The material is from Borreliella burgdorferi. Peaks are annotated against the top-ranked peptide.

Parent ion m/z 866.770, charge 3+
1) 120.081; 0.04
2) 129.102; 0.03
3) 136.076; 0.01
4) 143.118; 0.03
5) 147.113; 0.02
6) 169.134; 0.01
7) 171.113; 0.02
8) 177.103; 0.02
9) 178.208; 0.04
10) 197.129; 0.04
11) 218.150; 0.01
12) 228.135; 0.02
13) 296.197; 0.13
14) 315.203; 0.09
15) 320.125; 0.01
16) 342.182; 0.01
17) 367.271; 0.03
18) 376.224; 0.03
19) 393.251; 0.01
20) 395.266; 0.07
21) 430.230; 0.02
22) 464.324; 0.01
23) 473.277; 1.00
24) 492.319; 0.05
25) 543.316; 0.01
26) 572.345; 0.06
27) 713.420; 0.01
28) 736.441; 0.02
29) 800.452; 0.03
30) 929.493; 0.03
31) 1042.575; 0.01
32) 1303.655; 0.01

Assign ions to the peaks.
y1 +K 147.113 | y2 +A 218.150 | y3 +P 315.203 | y4 +D 430.230 | y5 +I 543.316 | y7 +GI 713.420 | y8 +S 800.452 | y9 +E 929.493 | y10 +I 1042.575 | y12 +NM[Oxidation] 1303.655 | b2 +GL 171.113 | b3 +G 228.135 | y1-H2O 129.102 | a2 143.118 | F immonium 120.081

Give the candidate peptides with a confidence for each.
GLGFDASSFKWVNM[Oxidation]IESGIIDPAK 0.90 / GLGFDASSFKW[Oxidation]VNMIESGIIDPAK 0.10
The site of the modification is ambiguous.

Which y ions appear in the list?
y1, y2, y3, y4, y5, y7, y8, y9, y10 and y12.

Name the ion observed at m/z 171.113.
At m/z 171.113 the ion is b2, which denotes the first 2 residues (GL), charge 1+.